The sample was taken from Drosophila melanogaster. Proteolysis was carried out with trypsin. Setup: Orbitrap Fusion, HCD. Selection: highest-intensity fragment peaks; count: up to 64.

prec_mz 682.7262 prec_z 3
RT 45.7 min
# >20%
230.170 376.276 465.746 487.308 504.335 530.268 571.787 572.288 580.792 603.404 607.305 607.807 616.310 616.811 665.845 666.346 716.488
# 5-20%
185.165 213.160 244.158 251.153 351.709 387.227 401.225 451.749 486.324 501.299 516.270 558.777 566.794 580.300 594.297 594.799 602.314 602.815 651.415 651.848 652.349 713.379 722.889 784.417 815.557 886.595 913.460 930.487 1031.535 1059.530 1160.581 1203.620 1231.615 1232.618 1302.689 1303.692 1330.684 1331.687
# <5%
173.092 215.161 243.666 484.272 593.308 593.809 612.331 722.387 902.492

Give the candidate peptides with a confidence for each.
(tmt)-RDQTAEETAVLVQK(tmt), probability 99%

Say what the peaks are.
173.09 int. TA, 185.17 int. VL-CO, 213.16 int. VL, 230.17 cleaved tag, 244.16 y2-NH3²⁺, 251.15 b2²⁺, 376.28 y1, 401.23 b5²⁺, 465.75 b6²⁺, 484.27 b2-NH3, 486.32 y2-H2O, 487.31 y2-NH3, 501.30 b2, 504.34 y2, 530.27 b7²⁺, 571.79 b8-H2O²⁺, 572.29 b8-H2O²⁺ iso1, 580.79 b8²⁺, 603.40 y3, 607.31 b9-H2O²⁺, 607.81 b9-H2O²⁺ iso1, 612.33 b3-NH3, 616.31 b9²⁺, 616.81 b9²⁺ iso1, 665.85 b10²⁺, 666.35 b10²⁺ iso1, 713.38 b4-NH3, 716.49 y4, 722.39 b11²⁺, 722.89 b11²⁺ iso1, 784.42 b5-NH3, 815.56 y5, 886.60 y6, 902.49 a6, 913.46 b6-NH3, 930.49 b6, 1031.54 a7, 1059.53 b7, 1160.58 b8, 1203.62 a9, 1231.62 b9, 1232.62 b9 iso1, 1302.69 a10, 1303.69 a10 iso1, 1330.68 b10, 1331.69 b10 iso1

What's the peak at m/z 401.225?
m/z 401.225 represents b5²⁺, namely the first 5 residues (RDQTA), charge 2+.

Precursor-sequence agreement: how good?
The mass error is +2.2 ppm, as the calculated m/z is 682.7247.

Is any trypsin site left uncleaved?
The missed-cleavage count is 1, with no cut after R1.